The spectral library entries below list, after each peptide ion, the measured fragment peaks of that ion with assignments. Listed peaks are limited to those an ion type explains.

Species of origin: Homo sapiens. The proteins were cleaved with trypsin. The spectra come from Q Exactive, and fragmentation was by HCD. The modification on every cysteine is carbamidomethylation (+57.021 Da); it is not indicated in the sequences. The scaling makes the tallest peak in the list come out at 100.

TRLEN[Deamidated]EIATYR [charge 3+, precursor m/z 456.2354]
(744.350 90) (b6), (726.339 3) (b6-H2O), (716.359 9) (a6), (623.349 29) (y5),
(615.307 42) (b5), (605.336 2) (y5-H2O), (597.293 2) (b5-H2O), (510.266 100) (y4),
(500.281 22) (b4), (492.256 17) (y4-H2O), (472.286 6) (a4), (439.229 44) (y3),
(422.203 2) (y3-NH3), (371.240 5) (b3), (338.182 17) (y2), (321.155 9) (y2-NH3),
(312.179 2) (y5 2+), (303.173 3) (y5-H2O 2+), (258.155 8) (b2), (255.636 2) (y4 2+),
(245.075 8) (EN[Deamidated] internal), (243.135 2) (LE internal), (241.128 8) (b2-NH3), (220.117 2) (y3 2+),
(217.082 4) (EN[Deamidated]-CO internal), (185.127 4) (IA internal), (175.118 19) (y1), (173.092 2) (AT internal),
(158.092 2) (y1-NH3), (157.133 6) (IA-CO internal), (145.097 2) (AT-CO internal), (136.075 11) (immonium Y),
(102.055 15) (immonium E)
Match probability: 99%